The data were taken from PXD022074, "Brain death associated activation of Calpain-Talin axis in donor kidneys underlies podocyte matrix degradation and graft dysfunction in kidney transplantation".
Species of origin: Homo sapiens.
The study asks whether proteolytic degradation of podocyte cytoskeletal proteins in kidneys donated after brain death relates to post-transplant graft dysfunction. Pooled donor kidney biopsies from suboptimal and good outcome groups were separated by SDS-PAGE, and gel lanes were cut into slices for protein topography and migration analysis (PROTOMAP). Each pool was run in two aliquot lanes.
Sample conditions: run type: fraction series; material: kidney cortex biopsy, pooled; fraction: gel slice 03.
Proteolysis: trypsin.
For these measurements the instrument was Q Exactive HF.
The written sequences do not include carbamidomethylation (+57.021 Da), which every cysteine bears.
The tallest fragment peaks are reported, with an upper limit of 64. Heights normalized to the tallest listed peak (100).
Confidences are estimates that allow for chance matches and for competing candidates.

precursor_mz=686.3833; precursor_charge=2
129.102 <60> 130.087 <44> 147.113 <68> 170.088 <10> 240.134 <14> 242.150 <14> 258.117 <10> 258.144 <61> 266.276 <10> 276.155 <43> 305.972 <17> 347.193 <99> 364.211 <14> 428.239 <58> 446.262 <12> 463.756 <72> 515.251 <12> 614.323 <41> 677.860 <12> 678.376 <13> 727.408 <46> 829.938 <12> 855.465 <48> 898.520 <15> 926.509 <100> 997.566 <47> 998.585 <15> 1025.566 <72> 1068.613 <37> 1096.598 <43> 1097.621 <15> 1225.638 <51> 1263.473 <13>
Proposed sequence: RTQEVLQAVAEK (secure)
Formula: C58H102N18O20; Calculated monoisotopic mass: 1370.7518 Da; Share of listed intensity explained: 84%; Protein: A-kinase anchor protein 12 (AKAP12, Q02952); Position in protein: 1038-1049; Species: Homo sapiens; Neutral mass: 1370.752 Da
Peak annotations: b(8) 926.509, y(3) 347.193, b(8)++ 463.756, b(9) 1025.566, y(1) 147.113, y(2)-H2O 258.144, y(1)-H2O 129.102, b(7)++ 428.239, b(11) 1225.638, b(7) 855.465, b(6) 727.408, y(1)-NH3 130.087, b(10) 1096.598, y(2) 276.155, b(5) 614.323, a(10) 1068.613, b(6)++ 364.211, int LQ 242.150, b(4) 515.251, y(4) 446.262, parent-NH3++ 677.860